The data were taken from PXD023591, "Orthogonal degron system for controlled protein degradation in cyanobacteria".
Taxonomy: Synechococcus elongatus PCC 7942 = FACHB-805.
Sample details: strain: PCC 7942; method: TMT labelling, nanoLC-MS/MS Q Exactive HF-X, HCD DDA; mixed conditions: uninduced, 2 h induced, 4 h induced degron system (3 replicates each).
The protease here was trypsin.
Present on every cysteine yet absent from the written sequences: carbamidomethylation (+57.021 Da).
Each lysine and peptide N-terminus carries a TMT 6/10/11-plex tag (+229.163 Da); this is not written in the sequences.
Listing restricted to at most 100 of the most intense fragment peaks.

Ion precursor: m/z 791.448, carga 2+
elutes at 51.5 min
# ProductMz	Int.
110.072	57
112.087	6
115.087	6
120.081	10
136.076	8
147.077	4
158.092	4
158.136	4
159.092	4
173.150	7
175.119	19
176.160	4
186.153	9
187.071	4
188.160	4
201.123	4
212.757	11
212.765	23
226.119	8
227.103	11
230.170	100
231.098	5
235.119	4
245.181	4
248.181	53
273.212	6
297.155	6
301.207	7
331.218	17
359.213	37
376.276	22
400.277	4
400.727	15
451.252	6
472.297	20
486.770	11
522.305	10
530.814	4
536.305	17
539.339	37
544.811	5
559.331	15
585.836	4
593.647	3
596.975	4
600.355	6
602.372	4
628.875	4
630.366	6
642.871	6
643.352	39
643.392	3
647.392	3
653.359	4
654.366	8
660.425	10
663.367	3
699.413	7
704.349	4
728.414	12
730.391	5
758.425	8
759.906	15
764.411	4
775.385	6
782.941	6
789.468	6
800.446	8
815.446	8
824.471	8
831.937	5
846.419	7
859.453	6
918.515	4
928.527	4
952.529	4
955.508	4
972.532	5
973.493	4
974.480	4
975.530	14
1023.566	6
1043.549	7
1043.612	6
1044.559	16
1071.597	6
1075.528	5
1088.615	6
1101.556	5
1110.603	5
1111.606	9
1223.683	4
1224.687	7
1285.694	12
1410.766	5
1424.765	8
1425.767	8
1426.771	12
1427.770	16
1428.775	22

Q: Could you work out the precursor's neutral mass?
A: With 1.00728 as the proton mass, (m/z − 1.00728) × 2 = 1580.881 Da.

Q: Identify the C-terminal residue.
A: It is lysine (K).

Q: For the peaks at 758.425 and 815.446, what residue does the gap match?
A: Observed difference: 57.021. Matching residue: glycine (G). Residue mass: 57.021.

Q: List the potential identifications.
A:
* ELSAQGLDYK 99%

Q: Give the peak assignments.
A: 136.08 (immonium Y) | 230.17 (cleaved tag) | 331.22 (a1) | 359.21 (b1) | 376.28 (y1) | 472.30 (b2) | 539.34 (y2) | 559.33 (b3) | 602.37 (a4) | 630.37 (b4) | 654.37 (y3) | 758.43 (b5) | 782.94 (precursor-NH3++) | 815.45 (b6) | 824.47 (y5) | 928.53 (b7) | 952.53 (y6) | 1023.57 (y7) | 1043.55 (b8) | 1110.60 (y8) | 1223.68 (y9)

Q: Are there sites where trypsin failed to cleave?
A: Missed cleavages: none.

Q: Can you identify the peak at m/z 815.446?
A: The m/z 815.446 peak is b6, meaning the first 6 residues (ELSAQG), charge 1+.